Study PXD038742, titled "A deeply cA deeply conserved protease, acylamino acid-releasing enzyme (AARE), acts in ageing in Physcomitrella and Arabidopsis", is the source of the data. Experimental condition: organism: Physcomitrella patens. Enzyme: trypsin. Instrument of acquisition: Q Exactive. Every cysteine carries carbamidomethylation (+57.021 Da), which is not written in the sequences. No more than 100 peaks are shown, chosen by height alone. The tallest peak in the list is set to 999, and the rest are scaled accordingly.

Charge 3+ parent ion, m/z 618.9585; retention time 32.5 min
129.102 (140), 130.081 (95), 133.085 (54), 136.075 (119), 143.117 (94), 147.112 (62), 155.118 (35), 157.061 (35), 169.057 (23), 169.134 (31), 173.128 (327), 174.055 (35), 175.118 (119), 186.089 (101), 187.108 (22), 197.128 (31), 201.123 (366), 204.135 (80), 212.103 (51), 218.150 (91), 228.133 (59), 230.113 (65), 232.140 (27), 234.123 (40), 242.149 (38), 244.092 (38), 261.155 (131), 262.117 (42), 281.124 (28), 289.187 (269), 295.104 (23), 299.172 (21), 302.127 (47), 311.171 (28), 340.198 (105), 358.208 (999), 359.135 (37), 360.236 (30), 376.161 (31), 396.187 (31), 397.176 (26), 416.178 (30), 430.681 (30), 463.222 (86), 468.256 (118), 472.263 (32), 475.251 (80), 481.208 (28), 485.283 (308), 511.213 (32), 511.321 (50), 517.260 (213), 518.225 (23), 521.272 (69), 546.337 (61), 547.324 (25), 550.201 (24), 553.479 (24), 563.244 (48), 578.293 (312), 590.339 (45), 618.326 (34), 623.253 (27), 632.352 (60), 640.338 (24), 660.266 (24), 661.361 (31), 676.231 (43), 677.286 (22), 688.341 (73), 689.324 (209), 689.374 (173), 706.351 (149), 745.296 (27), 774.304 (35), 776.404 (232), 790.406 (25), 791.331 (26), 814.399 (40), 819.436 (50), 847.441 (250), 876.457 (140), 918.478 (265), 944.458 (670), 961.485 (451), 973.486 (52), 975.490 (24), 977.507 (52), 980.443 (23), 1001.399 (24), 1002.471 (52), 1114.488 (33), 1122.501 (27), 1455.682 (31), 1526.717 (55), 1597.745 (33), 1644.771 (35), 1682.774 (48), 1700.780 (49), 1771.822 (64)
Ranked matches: {"TAENFNNSTGLQGYPGGK": 0.99}
Modifications: none; Theoretical neutral mass: 1853.8544 Da; Precursor mass error: -0.4 ppm; Bonds covered: 15 of 17; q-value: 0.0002; Neutral mass: 1853.854 Da; Residues the ladder does not order: T1-A2, E3-N4
What each peak is:
* 129.102 = y1-H2O
* 136.075 = Y immonium
* 147.112 = y1
* 187.108 = y2-NH3
* 204.135 = y2
* 212.103 = PGG internal
* 261.155 = y3
* 299.172 = GLQ internal
* 340.198 = y4-H2O
* 358.208 = y4
* 376.161 = NFN internal
* 416.178 = b4
* 521.272 = y5
* 563.244 = b5
* 578.293 = y6
* 660.266 = b6-NH3
* 677.286 = b6
* 689.324 = y7-NH3
* 706.351 = y7
* 774.304 = b7-NH3
* 791.331 = b7
* 819.436 = y8
* 876.457 = y9
* 977.507 = y10
* 1682.774 = y16